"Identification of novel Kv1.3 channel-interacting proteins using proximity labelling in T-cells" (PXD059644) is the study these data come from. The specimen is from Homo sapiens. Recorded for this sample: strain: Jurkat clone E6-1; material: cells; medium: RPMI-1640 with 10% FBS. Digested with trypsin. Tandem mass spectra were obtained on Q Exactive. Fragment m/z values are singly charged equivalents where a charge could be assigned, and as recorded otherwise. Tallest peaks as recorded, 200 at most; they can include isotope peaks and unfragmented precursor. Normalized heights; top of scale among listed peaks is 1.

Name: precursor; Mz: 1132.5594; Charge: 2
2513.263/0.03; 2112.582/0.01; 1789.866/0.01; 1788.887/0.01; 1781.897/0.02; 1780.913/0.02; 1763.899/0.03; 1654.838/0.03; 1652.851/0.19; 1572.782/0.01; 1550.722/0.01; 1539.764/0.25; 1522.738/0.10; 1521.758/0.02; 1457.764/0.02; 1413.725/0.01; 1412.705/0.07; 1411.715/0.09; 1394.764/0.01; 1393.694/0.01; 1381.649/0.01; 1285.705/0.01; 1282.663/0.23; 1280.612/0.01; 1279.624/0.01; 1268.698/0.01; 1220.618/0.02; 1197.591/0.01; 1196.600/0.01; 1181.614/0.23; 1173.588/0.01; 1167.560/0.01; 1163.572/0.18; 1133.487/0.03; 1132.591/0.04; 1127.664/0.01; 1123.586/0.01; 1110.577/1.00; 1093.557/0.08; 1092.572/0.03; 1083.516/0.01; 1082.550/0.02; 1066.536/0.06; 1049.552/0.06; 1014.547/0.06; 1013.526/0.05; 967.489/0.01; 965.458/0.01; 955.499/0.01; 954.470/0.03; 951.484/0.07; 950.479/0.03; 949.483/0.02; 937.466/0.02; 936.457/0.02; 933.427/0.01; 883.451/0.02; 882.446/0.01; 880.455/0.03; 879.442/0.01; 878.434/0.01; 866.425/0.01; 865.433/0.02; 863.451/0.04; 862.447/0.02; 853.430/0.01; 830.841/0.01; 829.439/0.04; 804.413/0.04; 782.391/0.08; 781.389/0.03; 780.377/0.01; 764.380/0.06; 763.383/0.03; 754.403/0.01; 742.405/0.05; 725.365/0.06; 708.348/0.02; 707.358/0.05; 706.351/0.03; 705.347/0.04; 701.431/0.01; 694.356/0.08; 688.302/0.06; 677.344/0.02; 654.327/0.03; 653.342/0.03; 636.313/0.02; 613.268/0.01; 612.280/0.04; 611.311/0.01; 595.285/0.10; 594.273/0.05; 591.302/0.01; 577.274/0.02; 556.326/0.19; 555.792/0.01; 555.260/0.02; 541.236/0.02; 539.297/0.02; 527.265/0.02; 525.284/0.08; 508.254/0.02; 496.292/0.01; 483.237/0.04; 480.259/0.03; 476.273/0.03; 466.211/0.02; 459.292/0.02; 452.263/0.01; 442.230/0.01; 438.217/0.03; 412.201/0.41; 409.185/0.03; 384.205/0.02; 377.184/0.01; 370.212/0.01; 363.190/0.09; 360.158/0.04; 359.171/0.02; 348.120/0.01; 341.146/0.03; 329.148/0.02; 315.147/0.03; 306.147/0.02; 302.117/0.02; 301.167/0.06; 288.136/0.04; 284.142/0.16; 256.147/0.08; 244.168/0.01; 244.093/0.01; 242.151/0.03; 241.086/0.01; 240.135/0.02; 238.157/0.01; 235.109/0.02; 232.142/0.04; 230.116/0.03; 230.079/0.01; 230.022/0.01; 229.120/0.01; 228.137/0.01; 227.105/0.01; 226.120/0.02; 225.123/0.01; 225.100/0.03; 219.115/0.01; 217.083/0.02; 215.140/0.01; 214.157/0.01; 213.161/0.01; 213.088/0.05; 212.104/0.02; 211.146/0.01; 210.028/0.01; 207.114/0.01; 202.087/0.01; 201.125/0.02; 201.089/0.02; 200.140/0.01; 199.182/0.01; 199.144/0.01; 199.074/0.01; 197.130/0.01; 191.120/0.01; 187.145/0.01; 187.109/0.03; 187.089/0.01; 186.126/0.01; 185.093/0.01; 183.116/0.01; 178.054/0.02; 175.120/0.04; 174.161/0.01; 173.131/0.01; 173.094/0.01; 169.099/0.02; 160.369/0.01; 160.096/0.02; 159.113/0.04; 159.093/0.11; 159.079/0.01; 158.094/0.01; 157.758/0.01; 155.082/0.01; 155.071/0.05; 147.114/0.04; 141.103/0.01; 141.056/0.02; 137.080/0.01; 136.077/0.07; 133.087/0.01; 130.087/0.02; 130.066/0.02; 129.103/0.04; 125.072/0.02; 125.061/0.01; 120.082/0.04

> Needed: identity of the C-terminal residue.
Residue: arginine (R).

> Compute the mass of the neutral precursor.
The calculation (m/z − 1.00728) × 2 returns 2263.104 Da.

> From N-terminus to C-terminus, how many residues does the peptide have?
It has 20 residues.

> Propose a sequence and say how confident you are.
EAPWQIQETAPPSSWPQVGR (99%)

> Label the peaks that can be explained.
int. AP-CO at 141.103, y1-NH3 at 158.094, imm W at 159.093, imm W+i at 160.096, int. AP at 169.099, a2 at 173.094, y1 at 175.120, int. PS at 185.093, int. QV-CO at 200.140, b2 at 201.089, int. QI-CO at 214.157, int. PQ at 226.120, int. QV at 228.137, y2 at 232.142, int. QI at 242.151, int. PW-CO at 256.147, int. PW at 284.142, int. WQ at 315.147, int. QIQ at 370.212, int. PWQ at 412.201, b4-H2O at 466.211, int. APWQ at 483.237, int. PWQI at 525.284, y5-NH3 at 539.297, int. PPSSW at 555.260, y10(2+) at 555.792, y5 at 556.326, b5-H2O at 594.273, b5 at 612.280, int. PWQIQ at 653.342, b6-H2O at 707.358, b6 at 725.365, y6 at 742.405, int. PWQIQE at 782.391, y7 at 829.439, b7 at 853.430, y16-NH3(2+) at 882.446, y9 at 1013.526, b9 at 1083.516, y10-H2O at 1092.572, y10-NH3 at 1093.557, y10 at 1110.577, y11 at 1181.614, y12 at 1282.663, y13-H2O at 1393.694, y13 at 1411.715, y14-H2O at 1521.758, b14 at 1522.738, y14 at 1539.764, y15 at 1652.851, y16-NH3 at 1763.899, y16 at 1780.913

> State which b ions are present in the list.
b2, b5, b6, b7, b9 and b14.

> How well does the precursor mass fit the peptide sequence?
Calc. m/z 1132.5584, error +0.9 ppm.

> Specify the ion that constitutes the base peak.
m/z: 1110.577 | Ion: y10 | Description: the last 10 residues (PPSSWPQVGR), charge 1+